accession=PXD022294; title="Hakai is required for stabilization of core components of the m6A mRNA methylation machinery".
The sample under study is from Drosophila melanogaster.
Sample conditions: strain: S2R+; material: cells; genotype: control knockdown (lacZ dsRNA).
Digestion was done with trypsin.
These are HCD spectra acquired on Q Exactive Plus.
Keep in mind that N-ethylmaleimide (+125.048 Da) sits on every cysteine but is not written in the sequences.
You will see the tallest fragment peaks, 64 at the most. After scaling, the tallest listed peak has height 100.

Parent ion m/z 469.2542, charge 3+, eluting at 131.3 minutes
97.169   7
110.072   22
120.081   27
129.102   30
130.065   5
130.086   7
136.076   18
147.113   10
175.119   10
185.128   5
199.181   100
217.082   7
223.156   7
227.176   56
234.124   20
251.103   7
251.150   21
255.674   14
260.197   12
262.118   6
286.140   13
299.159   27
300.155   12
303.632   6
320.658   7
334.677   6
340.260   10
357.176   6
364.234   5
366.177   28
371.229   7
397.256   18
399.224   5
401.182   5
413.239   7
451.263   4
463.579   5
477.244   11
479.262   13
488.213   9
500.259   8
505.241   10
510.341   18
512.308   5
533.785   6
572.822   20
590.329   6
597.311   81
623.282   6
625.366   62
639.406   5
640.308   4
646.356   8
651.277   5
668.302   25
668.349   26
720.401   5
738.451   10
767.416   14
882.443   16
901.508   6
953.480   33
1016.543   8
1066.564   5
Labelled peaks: y1 +K = 147.113, y2 +I = 260.197, y3 +H = 397.256, y4 +L = 510.341, y4++ = 255.674, y5 +D = 625.366, y6 +I = 738.451, y7 +Y = 901.508, y7++ = 451.263, y8 +D = 1016.543, y9++ +K = 572.822, y10++ +F = 646.356, b2 +NF = 262.118, b4 +KD = 505.241, b5 +Y = 668.302, y1-H2O = 129.102, y1-NH3 = 130.086, y8-NH3++ = 500.259, b4-NH3 = 488.213, b5-NH3 = 651.277, a2 = 234.124, a4 = 477.244, a5 = 640.308, prec-NH3+++ = 463.579, int LHI = 364.234, int DLH = 366.177, int IDLH = 479.262, immonium H = 110.072, immonium F = 120.081, immonium Y = 136.076
Best match: NFKDYIDLHIK (99%)
Mods: none
Elemental formula: C66H100N16O18
Theoretical neutral mass: 1404.7402 Da
Bond coverage: 10 of 10
Protein match: DNA topoisomerase 2 (Top2, P15348)
Species: Drosophila melanogaster
Neutral mass: 1404.741 Da
Order not shown by the fragments: none
Looks chimeric with: LIILADVAPTSHR/3 at m/z 469.28, with y1 = 175.119, b2 = 227.176, b3 = 340.260, y5 = 597.311, b6 = 639.406, y6 = 668.349, y7 = 767.416, y8 = 882.443, y9 = 953.480, y10 = 1066.564